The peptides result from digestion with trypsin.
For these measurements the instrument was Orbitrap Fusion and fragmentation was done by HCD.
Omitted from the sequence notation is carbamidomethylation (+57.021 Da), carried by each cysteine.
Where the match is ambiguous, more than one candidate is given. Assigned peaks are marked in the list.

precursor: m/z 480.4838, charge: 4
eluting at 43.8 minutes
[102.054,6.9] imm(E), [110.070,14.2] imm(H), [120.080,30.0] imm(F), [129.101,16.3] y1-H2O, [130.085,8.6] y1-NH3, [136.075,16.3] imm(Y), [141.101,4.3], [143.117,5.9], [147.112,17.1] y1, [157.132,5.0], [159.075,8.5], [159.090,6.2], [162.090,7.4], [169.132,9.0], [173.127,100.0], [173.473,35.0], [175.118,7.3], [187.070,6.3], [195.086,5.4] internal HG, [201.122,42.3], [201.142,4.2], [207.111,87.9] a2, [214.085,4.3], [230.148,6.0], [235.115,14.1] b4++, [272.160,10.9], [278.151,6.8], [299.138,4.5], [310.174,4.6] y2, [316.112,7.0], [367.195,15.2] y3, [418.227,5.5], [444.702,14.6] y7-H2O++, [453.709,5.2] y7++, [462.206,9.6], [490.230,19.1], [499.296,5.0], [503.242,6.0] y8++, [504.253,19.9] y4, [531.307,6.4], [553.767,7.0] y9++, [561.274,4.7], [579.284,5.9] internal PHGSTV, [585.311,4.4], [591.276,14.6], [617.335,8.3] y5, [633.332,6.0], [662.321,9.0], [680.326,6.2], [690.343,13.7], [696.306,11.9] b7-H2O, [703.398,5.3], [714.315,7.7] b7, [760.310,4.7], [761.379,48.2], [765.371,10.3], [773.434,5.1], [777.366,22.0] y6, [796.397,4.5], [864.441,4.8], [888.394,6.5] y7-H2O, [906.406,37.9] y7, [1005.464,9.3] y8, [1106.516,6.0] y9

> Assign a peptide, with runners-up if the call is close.
SFPHGSTVTVECIHGYK - confident, 99%
Apparently also in the isolation window: SLAVTPDMK, charge 2, m/z 481.25; its peaks: b2 201.122, b3 272.160, y2 278.151, y4 490.230, y5 591.276, y6 690.343, y7 761.379